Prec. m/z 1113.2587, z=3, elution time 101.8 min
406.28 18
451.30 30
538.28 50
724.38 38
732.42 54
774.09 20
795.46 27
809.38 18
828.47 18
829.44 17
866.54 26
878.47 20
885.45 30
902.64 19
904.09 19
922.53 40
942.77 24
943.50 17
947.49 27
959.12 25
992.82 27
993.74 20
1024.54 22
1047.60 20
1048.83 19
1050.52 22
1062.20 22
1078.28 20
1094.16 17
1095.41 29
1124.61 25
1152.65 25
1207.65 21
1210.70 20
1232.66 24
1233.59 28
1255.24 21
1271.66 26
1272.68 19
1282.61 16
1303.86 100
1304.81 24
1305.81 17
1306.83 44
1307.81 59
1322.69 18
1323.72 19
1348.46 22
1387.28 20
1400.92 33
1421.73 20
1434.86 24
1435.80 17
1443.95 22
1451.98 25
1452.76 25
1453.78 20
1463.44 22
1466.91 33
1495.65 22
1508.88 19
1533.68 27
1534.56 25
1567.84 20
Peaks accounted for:
ion	m/z
y7+	809.38
y8+ +I	922.53
y9+ +Q	1050.52
y16++	902.64
y17++ +L	959.12
y23++	1255.24
y24++ +P	1303.86
y27++ +PTQ	1466.91
b1+ +(+304.21)-T	406.28
b4+ +PTQ	732.42
b8+	1152.65
b10+ +PG	1306.83
b11+ +D	1421.73
b26++	1533.68
b9-NH3+	1232.66
a8+	1124.61
Peptide: (+304.21)-TPTQPPPEPGDLPTIEEALQIIHSAEPR [strong, 90%]
PTMs: a TMTpro tag on the N-terminus
Theoretical neutral mass: 3336.7526 Da
Precursor mass error: +0.5 ppm
Share of listed intensity explained: 31%
Bond coverage: 11 of 27
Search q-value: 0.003
Protein match: Calmodulin-regulated spectrin-associated protein 3 (CAMSAP3, Q9P1Y5)
Taxon: Homo sapiens
Measured neutral mass: 3336.754 Da
Order not fixed by the main ion series: P2-Q4, P6-E8, P9-G10, P13-L19, I22-E26, P27-R28

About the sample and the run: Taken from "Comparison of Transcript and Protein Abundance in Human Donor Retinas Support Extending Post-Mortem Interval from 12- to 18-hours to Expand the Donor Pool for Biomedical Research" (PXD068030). The sample is from Homo sapiens. The peptides result from digestion with trypsin. Spectra were acquired by CID fragmentation; the instrument was Orbitrap Eclipse. Low-resolution MS/MS; allow 0.5 m/z on fragment masses.